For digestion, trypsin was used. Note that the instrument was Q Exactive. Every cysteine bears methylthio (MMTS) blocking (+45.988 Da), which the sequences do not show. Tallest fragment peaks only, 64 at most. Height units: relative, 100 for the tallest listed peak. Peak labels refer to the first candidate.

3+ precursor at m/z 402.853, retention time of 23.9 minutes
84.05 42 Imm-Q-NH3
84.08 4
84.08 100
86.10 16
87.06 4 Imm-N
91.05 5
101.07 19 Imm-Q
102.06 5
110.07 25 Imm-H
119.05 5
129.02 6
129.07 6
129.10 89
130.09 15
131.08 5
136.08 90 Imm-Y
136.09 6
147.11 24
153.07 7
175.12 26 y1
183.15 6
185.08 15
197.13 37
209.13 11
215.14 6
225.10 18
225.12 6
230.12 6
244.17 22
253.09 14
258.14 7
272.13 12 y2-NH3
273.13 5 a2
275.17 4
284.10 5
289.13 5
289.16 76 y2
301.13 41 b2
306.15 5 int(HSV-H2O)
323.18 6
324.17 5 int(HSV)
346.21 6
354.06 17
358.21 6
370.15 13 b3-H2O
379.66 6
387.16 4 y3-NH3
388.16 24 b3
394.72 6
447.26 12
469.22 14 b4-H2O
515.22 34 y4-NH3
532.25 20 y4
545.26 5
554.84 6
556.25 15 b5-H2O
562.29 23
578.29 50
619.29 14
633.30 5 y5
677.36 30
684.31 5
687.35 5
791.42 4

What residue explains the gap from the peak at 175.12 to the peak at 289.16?
Delta = 114.04; match: asparagine (N) (residue mass 114.04).

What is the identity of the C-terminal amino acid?
Arginine, i.e. R.

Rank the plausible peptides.
YHSVSTQDNR (firm)

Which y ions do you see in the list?
y1, y2, y4 and y5.

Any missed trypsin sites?
Zero.

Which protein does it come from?
Putative nucleotide-sugar transporter YMD8 (YMD8, Q03697), residues 386 to 395.

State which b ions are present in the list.
b2 and b3.